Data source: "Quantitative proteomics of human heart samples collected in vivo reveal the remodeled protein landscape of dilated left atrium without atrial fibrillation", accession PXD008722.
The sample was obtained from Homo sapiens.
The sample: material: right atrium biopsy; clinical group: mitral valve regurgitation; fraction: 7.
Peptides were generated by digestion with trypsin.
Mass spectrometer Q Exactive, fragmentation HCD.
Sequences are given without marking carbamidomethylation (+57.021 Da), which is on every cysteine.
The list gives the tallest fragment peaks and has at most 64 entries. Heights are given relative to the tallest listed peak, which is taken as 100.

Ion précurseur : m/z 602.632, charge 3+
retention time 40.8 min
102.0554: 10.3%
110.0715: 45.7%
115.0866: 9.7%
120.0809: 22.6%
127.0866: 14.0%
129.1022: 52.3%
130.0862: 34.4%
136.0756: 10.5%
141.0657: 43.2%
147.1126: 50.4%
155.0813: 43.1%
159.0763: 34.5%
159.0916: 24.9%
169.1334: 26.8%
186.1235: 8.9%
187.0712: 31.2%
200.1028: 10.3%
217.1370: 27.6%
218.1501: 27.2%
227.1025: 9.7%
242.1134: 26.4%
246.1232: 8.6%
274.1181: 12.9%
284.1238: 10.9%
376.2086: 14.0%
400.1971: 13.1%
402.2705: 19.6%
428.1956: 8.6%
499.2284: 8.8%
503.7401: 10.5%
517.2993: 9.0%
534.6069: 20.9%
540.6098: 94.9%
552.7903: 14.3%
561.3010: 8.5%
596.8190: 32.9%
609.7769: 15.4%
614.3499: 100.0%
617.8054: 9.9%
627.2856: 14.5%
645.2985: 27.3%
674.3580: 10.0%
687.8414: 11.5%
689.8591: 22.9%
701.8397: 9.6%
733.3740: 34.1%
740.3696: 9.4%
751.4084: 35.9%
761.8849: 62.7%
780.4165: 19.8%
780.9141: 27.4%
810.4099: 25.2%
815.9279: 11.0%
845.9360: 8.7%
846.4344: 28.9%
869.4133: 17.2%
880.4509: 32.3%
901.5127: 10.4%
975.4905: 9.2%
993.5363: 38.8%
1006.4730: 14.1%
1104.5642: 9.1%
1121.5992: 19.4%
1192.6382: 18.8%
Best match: ADPGSWAQLEHPDALAK
Probability correct: 0.99
Other contenders: none in contention
Cleavages seen: 14 of 16
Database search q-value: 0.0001
Taxon: Homo sapiens
Neutral mass: 1804.874 Da
What each peak is: 147.1126 = y1; 218.1501 = y2; 402.2705 = y4; 517.2993 = y5; 614.3499 = y6; 751.4084 = y7; 376.2086 = y7^2+; 880.4509 = y8; 993.5363 = y9; 1121.5992 = y10; 561.3010 = y10^2+; 1192.6382 = y11; 596.8190 = y11^2+; 689.8591 = y12^2+; 733.3740 = y13^2+; 761.8849 = y14^2+; 810.4099 = y15^2+; 540.6098 = y15^3+; 187.0712 = b2; 284.1238 = b3; 645.2985 = b12^2+; 129.1022 = y1-H2O; 130.0862 = y1-NH3; 1104.5642 = y10-NH3; 552.7903 = y10-NH3^2+; 159.0763 = a2; 127.0866 = int(PG-CO); 155.0813 = int(PG); 200.1028 = int(AQ); 242.1134 = int(PGS); 246.1232 = int(SW-CO); 274.1181 = int(SW); 428.1956 = int(PGSW); 499.2284 = int(PGSWA); 627.2856 = int(PGSWAQ); 102.0554 = Imm-E; 110.0715 = Imm-H; 159.0916 = Imm-W